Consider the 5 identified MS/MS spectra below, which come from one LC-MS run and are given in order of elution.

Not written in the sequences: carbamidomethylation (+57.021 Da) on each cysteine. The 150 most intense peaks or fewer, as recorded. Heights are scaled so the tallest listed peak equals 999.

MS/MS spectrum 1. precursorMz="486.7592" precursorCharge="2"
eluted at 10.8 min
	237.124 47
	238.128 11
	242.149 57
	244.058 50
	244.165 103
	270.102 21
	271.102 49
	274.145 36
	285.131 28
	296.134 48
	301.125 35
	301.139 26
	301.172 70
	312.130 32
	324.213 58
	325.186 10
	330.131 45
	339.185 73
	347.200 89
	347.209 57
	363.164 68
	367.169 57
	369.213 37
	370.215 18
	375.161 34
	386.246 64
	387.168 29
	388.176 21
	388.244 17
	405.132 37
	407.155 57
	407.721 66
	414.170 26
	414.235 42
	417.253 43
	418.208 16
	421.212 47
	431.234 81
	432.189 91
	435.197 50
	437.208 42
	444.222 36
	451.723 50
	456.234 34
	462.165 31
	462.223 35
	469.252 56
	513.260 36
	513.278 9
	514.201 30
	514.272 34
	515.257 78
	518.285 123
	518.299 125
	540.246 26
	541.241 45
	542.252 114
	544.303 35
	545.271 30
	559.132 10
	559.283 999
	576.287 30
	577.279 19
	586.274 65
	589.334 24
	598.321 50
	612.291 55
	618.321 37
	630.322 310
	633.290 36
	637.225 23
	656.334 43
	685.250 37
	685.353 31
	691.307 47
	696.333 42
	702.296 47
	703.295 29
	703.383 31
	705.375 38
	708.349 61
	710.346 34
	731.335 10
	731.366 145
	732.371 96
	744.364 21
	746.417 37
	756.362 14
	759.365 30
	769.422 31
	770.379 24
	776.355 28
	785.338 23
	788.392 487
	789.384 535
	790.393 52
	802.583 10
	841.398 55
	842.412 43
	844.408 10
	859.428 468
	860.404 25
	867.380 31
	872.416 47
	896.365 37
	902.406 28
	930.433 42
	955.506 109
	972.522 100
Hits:
#1 IAGTAPDATR | 99%
What each peak is: 347.20 = y3; 462.22 = y4; 559.28 = y5; 630.32 = y6; 731.37 = y7; 788.39 = y8; 859.43 = y9; 242.15 = b3; 414.24 = b5; 444.22 = y4-H2O; 542.25 = y5-NH3; 770.38 = y8-H2O; 842.41 = y9-NH3; 421.21 = y9-H2O 2+; 325.19 = b4-H2O; 732.37 = y7 isotope

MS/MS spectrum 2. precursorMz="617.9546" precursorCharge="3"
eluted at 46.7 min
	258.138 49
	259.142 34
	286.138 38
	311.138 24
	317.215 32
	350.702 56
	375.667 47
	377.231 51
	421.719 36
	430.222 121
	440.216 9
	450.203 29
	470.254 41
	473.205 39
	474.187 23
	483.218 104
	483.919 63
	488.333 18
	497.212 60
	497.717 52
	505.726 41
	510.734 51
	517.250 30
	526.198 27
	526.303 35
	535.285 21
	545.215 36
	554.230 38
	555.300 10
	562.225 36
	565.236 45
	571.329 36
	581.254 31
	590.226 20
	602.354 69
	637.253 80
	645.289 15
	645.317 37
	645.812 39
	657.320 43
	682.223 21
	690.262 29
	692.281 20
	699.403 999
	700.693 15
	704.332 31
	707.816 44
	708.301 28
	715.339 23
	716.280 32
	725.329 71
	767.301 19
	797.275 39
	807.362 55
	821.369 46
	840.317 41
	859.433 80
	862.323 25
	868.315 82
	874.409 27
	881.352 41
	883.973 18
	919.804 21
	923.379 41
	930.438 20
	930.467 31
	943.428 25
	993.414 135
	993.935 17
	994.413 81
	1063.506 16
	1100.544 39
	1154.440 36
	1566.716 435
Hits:
#1 DGIYDKDDACPDVAGLK | 90%
What each peak is: 317.22 = y3; 602.35 = y6; 699.40 = y7; 859.43 = y8; 430.22 = y8 2+; 930.47 = y9; 1566.72 = y14; 286.14 = b3; 807.36 = b7; 993.41 = b9; 497.21 = b9 2+; 440.22 = int PDVAG; 497.72 = b9 2+ isotope; 994.41 = b9 isotope

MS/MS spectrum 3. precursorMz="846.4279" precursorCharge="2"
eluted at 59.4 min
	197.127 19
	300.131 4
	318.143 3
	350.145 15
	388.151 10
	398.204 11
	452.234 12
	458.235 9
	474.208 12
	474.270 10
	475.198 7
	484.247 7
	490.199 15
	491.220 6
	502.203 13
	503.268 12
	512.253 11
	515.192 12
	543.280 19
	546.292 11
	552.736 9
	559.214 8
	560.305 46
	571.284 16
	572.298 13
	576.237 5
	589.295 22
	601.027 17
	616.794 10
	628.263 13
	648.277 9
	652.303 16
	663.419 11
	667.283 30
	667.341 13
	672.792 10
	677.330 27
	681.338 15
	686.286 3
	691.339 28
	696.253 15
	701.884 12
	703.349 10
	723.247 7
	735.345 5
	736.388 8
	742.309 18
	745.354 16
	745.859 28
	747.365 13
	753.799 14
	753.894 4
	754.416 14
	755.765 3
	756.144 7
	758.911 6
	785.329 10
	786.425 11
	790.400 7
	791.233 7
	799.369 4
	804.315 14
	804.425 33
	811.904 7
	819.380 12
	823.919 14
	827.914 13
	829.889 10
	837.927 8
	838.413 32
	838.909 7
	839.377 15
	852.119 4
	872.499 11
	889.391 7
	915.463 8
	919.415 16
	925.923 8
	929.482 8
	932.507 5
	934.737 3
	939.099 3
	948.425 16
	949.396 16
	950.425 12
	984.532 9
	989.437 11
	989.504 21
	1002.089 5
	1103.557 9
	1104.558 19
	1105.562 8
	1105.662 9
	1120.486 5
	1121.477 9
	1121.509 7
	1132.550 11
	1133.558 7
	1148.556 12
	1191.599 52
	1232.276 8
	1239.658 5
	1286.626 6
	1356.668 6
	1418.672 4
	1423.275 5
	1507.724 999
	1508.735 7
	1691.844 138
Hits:
#1 ALPGYSNGQIMGNLEK | 90%
What each peak is: 560.31 = y5; 691.34 = y6; 804.43 = y7; 989.50 = y9; 1103.56 = y10; 677.33 = y12 2+; 1507.72 = y14; 589.30 = b6; 703.35 = b7; 1132.55 = b11; 543.28 = y5-NH3; 786.43 = y7-H2O; 915.46 = y8-NH3; 458.24 = y8-NH3 2+; 745.35 = y14-H2O 2+; 745.86 = y14-NH3 2+; 484.25 = b5-H2O; 571.28 = b6-H2O; 1691.84 = prec; 300.13 = int NGQ; 318.14 = int PGY; 576.24 = int PGYSNG; 1133.56 = b11 isotope; 1508.74 = y14 isotope

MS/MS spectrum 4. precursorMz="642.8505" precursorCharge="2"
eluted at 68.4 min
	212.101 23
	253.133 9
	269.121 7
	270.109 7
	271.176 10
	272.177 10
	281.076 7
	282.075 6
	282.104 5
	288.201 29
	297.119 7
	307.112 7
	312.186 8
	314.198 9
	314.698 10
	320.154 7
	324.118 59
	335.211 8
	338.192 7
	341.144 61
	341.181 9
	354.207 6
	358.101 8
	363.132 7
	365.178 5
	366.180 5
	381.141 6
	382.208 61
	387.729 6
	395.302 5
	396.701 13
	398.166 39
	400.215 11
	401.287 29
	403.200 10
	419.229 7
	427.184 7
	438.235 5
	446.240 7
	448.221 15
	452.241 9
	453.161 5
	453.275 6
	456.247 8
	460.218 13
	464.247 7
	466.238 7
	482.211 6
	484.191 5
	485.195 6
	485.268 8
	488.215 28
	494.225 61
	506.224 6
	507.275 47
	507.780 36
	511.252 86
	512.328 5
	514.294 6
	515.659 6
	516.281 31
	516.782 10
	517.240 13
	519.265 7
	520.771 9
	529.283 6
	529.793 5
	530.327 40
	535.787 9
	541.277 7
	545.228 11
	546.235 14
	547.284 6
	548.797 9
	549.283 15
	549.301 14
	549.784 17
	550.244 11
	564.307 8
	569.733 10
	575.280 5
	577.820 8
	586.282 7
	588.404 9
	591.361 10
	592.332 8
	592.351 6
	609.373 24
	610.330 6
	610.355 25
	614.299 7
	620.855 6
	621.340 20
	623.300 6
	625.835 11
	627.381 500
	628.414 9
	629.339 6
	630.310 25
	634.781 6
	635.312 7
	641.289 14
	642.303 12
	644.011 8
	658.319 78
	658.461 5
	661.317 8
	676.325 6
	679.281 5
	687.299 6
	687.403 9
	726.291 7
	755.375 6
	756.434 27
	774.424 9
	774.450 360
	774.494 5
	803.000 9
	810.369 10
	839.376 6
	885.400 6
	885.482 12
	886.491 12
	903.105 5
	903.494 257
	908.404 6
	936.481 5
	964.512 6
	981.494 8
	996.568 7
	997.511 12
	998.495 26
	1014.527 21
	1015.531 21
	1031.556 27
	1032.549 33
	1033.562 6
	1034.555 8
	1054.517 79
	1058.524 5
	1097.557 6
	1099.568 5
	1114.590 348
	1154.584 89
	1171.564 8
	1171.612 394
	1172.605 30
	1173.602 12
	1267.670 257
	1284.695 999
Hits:
#1 LGT[Dehydrated]QEFPEILR | 90%
What each peak is: 288.20 = y2; 401.29 = y3; 530.33 = y4; 627.38 = y5; 314.20 = y5 2+; 774.45 = y6; 387.73 = y6 2+; 903.49 = y7; 1031.56 = y8; 516.28 = y8 2+; 1114.59 = y9; 1171.61 = y10; 382.21 = b4; 511.25 = b5; 658.32 = b6; 755.38 = b7; 271.18 = y2-NH3; 609.37 = y5-H2O; 610.36 = y5-NH3; 756.43 = y6-H2O; 885.48 = y7-H2O; 1014.53 = y8-NH3; 507.28 = y8-H2O 2+; 1097.56 = y9-NH3; 548.80 = y9-H2O 2+; 549.28 = y9-NH3 2+; 1154.58 = y10-NH3; 494.23 = b5-NH3; 1284.70 = prec; 212.10 = int T[Dehydrated]Q; 341.14 = int T[Dehydrated]QE; 398.17 = int GT[Dehydrated]QE; 488.22 = int T[Dehydrated]QEF; 507.78 = y8-H2O 2+ isotope; 516.78 = y8 2+ isotope; 549.78 = y9-NH3 2+ isotope; 886.49 = y7-H2O isotope; 1015.53 = y8-NH3 isotope; 1172.61 = y10 isotope; 1173.60 = y10 2nd isotope

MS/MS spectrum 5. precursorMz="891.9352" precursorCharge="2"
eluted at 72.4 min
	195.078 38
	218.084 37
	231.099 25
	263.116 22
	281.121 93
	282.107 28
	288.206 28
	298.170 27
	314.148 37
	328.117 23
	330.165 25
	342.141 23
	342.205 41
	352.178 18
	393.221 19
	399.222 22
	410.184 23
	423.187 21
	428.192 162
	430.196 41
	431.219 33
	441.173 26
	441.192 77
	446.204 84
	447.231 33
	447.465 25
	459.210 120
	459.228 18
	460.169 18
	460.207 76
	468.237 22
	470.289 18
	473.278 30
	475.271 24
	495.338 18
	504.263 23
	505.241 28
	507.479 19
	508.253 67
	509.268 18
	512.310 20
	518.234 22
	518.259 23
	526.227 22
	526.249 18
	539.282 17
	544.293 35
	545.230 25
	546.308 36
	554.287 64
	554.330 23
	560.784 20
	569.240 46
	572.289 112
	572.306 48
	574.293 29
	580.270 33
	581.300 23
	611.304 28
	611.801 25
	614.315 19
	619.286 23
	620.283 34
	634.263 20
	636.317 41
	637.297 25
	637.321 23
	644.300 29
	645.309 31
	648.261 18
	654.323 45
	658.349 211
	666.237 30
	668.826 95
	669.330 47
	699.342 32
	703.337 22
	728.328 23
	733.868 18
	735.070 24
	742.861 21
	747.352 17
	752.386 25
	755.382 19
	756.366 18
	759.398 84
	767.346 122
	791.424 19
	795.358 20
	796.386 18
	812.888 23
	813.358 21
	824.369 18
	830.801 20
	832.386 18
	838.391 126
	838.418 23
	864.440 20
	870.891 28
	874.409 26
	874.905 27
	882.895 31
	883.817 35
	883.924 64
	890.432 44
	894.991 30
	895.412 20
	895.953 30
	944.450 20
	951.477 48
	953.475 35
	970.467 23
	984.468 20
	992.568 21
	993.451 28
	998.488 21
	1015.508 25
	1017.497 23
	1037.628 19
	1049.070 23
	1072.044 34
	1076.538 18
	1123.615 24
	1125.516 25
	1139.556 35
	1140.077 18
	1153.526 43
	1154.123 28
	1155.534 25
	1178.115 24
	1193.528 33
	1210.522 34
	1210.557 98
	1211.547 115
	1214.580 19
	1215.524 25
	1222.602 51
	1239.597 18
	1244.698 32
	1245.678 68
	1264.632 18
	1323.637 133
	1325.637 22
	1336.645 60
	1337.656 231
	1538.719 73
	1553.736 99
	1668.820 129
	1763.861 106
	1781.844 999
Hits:
#1 LDTQ[Deamidated]LGSDLAMQDAFR via the M+1 peak | 90%
Protein's organism: Flavobacterium johnsoniae
What each peak is: 393.22 = y3; 508.25 = y4; 636.32 = y5; 767.35 = y6; 838.39 = y7; 951.48 = y8; 1153.53 = y10; 1210.56 = y11; 1323.64 = y12; 1553.74 = y14; 330.17 = b3; 459.21 = b4; 572.29 = b5; 944.45 = b9; 1015.51 = b10; 619.29 = y5-NH3; 1193.53 = y11-NH3; 441.19 = b4-H2O; 554.29 = b5-H2O; 611.30 = b6-H2O; 813.36 = b8-H2O; 998.49 = b10-NH3; 882.90 = prec-NH3 2+; 1781.84 = prec; 637.32 = y5 isotope

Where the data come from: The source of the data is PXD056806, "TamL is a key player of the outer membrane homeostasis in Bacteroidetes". Species of origin: Flavobacterium johnsoniae. Conditions of this sample: medium: CYE medium. Proteolysis was carried out with trypsin. The experiment used timsTOF Pro as its mass spectrometer.